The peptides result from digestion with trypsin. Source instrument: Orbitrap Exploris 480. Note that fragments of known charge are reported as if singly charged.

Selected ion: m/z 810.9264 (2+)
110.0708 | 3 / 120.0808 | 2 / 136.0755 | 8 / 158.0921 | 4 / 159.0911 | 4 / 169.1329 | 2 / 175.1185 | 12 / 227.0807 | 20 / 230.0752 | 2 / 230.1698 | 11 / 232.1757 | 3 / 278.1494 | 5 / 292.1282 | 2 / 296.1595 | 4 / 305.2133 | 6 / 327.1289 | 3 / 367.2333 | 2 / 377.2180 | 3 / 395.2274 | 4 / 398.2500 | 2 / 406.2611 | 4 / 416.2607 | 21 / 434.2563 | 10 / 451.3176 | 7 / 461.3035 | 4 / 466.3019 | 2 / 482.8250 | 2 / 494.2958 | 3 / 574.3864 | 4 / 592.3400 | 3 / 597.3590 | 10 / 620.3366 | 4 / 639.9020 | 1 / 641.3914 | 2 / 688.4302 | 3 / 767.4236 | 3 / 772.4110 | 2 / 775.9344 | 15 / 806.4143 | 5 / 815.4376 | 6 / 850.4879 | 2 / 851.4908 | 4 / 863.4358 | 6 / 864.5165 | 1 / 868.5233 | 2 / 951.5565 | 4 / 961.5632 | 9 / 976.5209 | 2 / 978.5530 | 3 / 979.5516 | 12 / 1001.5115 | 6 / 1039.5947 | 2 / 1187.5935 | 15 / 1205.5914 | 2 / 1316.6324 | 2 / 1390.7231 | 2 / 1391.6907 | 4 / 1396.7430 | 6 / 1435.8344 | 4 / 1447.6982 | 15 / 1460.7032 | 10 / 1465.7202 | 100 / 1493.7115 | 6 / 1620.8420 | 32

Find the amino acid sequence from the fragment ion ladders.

The precursor has m/z 810.9264 and charge 2+, which gives a neutral mass of 1619.838 Da.

y series | from C-terminus | start H2O + H+ (19.018):
y1 175.1185: +156.1007 = R
y3 416.2607: +241.1422 = possibly L/I + Q (order not shown)
y ion 815.4376: +399.1769 = residues not identified by this step
y ion 1001.5115: +186.0739 = W
y ion 1187.5935: +186.0820 = W
MH+ - last y ion: 433.25 = E with the terminal +304.21

b-ion ladder, read starting at the N-terminus, from a single proton (1.007):
b1 434.2563: +433.2490 = E with the terminal +304.21
b2 620.3366: +186.0803 = W
b3 806.4143: +186.0777 = W
b4 863.4358: +57.0215 = G
b5 976.5209: +113.0851 = L/I
b7 1205.5914: +229.0705 = possibly D + N (order not shown)
From the last b ion up to MH+ less water: 397.24 = residues not identified by this step

Sequence with mass gaps: [TMTpro]-EWWGL<229.0705><241.1422>R. Each L may be isoleucine.

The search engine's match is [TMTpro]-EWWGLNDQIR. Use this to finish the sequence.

229.0705: ND, 229.070 by calculation
241.1422: QI, 241.143 by calculation
Total: 1619.838 Da calculated, 1619.838 Da from the precursor.

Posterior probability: 99%
Peak labels: 158.0921 is y1-NH3; 159.0911 is immonium W; 175.1185 is y1; 305.2133 is intact tag; 398.2500 is y3-H2O; 406.2611 is a1; 416.2607 is y3; 434.2563 is b1; 592.3400 is a2; 620.3366 is b2; 806.4143 is b3; 815.4376 is y7; 863.4358 is b4; 976.5209 is b5; 1001.5115 is y8; 1187.5935 is y9; 1205.5914 is b7; 1316.6324 is b8-NH3; 1620.8420 is precursor